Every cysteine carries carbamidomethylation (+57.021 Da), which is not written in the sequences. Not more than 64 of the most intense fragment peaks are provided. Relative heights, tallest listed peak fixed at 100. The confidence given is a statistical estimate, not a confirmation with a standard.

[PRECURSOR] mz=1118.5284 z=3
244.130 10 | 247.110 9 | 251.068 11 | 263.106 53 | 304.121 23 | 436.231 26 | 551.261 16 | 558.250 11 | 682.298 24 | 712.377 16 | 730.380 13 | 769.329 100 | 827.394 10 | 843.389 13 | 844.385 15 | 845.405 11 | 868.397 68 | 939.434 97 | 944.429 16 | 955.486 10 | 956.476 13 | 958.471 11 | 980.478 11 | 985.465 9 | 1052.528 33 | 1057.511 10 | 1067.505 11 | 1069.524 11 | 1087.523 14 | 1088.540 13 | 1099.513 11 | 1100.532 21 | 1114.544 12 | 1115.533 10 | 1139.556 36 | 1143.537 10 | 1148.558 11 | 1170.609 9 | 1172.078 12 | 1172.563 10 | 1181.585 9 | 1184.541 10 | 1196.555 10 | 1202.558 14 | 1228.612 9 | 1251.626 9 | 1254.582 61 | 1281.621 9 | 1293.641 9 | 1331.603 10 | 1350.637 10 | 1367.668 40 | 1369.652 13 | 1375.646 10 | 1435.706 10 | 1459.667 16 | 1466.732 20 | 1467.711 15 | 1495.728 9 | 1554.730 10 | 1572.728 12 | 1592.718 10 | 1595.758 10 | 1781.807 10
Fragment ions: 436.23 [y3], 551.26 [y4], 682.30 [y5], 712.38 [b6-H2O], 730.38 [b6], 769.33 [y6], 827.39 [b7-H2O], 844.39 [b14++], 845.41 [b7], 868.40 [y7], 939.43 [y8], 944.43 [b16++], 985.47 [b17-NH3++], 1052.53 [y9], 1067.51 [y19-H2O++], 1069.52 [b9-H2O], 1087.52 [b9], 1099.51 [b19-NH3++], 1139.56 [y10], 1184.54 [b10-H2O], 1202.56 [b10], 1254.58 [y11], 1331.60 [b11], 1350.64 [y12-NH3], 1367.67 [y12], 1459.67 [b12], 1466.73 [y13], 1554.73 [b13-H2O], 1572.73 [b13], 1595.76 [y14], 1781.81 [y16]
Likeliest peptide: EKMDLIDLEDEQIDAEVLDSLAVSMDNFR, probability 99%
Chemical formula: C142H229N35O54S2 | Calculated monoisotopic mass: 3352.5691 Da | Mass error: -1.7 ppm | Explained intensity: 65% | Measured neutral mass: 3352.563 Da

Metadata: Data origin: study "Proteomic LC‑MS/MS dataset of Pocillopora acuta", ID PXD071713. Sample source (organism): Pocillopora acuta. The sample was digested using trypsin. Acquired on Q Exactive HF with HCD.